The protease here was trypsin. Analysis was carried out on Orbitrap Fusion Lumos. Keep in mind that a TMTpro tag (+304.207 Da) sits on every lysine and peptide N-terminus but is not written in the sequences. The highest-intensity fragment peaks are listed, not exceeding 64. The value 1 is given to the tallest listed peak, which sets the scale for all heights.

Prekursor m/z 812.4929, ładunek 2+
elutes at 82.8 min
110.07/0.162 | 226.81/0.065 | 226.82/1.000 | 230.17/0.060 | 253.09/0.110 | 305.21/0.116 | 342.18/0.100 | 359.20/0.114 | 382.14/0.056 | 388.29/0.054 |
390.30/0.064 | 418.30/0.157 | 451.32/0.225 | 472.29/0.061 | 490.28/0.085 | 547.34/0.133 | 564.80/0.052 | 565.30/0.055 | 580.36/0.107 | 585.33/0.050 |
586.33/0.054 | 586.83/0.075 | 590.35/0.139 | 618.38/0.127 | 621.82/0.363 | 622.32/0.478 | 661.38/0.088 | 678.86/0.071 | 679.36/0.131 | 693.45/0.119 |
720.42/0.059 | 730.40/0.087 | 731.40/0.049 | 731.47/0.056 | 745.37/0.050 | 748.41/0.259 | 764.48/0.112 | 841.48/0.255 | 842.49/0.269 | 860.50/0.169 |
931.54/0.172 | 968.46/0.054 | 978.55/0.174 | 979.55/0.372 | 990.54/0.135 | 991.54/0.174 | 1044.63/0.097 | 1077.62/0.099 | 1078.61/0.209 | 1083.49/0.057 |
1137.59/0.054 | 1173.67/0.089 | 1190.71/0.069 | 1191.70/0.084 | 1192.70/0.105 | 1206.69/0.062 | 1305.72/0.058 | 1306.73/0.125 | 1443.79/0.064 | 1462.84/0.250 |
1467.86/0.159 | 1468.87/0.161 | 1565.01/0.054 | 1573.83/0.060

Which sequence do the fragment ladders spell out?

Precursor: m/z 812.4929; charge: 2+; neutral mass: 1622.971 Da.

y ions read from the C-terminal end; the starting point is water plus a proton (19.018):
y1 451.32: +432.30 = K(+304.21)
y2 580.36: +129.04 = E
y3 693.45: +113.09 = L/I
y4 764.48: +71.03 = A
y? 1206.69: +442.21 = an unread stretch
Taking the last y ion from MH+ leaves 417.29 = L/I with the terminal +304.21

b series | from N-terminus | start H+ (1.007):
b1 418.30: +417.29 = L/I with the terminal +304.21
b2 547.34: +129.04 = E
b3 618.38: +71.04 = A
b4 731.47: +113.09 = L/I
b5 860.50: +129.03 = E
b6 931.54: +71.04 = A
b7 1044.63: +113.09 = L/I
b8 1173.67: +129.04 = E
Remaining mass between the last b ion and MH+ - H2O: 432.30 = K(+304.21)

The assignment is IEALEALEK, and calculation gives its mass as 1622.974 Da. The ladders do not distinguish L from I.

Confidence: firm
Labelled peaks:
cleaved tag 305.21
a1 390.30
b1 418.30
y1 451.32
b2 547.34
y2 580.36
b3 618.38
y3 693.45
b4 731.47
y4 764.48
b5-H2O 842.49
b5 860.50
b6 931.54
b7 1044.63
b8 1173.67
y8 1206.69
Likely interfering peptide: GLDASIEHDIVHGLQALPSR (3+, m/z 811.45): y3 359.20, y4 472.29, b3 590.35, b4 661.38, b5 748.41, y8 841.48, y9 978.55, b7 990.54, y10 1077.62, y12 1305.72